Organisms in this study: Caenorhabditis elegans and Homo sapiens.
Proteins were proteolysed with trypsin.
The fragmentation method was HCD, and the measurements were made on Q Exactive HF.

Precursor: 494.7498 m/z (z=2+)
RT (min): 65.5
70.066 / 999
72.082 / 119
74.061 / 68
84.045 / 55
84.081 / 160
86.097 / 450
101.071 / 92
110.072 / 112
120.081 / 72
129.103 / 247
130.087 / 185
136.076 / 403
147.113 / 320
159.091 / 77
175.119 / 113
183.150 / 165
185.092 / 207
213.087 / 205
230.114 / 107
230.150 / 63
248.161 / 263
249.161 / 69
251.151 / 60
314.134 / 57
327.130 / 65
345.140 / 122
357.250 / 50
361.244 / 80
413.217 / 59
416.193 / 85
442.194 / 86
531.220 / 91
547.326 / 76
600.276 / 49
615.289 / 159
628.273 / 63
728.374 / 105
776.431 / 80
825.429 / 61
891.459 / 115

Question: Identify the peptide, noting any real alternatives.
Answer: YPINYYR - good

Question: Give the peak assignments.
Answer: y1 at 175.119 | y4 at 615.289 | y5 at 728.374 | y6 at 825.429 | y6++ at 413.217 | imm P at 70.066 | imm L/I at 86.097 | imm Y at 136.076

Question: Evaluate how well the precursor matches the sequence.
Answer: We calculate m/z 494.7480, so the error is +3.7 ppm.

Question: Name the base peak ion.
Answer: m/z 70.066 is due to imm P, that is, the immonium ion of proline.

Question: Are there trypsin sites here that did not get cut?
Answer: No site was missed.

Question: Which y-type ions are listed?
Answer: y1, y4, y5 and y6.